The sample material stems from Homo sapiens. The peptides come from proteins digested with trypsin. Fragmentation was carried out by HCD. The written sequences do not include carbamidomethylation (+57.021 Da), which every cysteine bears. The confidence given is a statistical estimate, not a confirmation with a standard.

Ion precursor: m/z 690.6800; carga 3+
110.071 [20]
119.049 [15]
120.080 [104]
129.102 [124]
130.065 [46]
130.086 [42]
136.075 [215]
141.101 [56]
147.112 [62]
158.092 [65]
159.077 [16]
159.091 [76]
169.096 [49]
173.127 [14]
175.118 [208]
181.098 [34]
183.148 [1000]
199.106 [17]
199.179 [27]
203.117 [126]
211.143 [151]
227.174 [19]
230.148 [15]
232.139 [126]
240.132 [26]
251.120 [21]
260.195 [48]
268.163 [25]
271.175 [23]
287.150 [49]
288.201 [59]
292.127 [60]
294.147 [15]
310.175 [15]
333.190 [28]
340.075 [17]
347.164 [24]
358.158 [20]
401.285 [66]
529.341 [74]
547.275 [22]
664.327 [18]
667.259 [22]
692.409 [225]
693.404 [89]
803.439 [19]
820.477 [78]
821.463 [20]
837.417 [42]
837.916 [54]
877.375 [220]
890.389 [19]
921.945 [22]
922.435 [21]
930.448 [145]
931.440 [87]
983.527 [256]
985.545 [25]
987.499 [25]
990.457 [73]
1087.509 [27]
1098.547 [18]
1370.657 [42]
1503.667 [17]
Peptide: PIGEFRSNADYQYQLLR
Reliability: firm
Modified residues: none
Chemical formula: C93H140N26O28
Calculated monoisotopic mass: 2069.0330 Da
Mass error: -7.2 ppm
Explained intensity: 61%
From protein: CCR4-NOT transcription complex subunit 7 (CNOT7, Q9UIV1)
Protein's organism: Homo sapiens
Explained peaks:
ion	m/z
imm(F)	120.080
imm(Y)	136.075
y1-17	158.092
y1	175.118
a2	183.148
int LL-28	199.179
b2	211.143
int LL	227.174
b3	268.163
y2-17	271.175
y2	288.201
int YQ	292.127
y3	401.285
y4	529.341
y5	692.409
y6-17	803.439
y13(2+)	837.417
y13(2+) isotope	837.916
y15(2+)	930.448
y7	983.527
b10	1087.509
y8	1098.547
y11	1370.657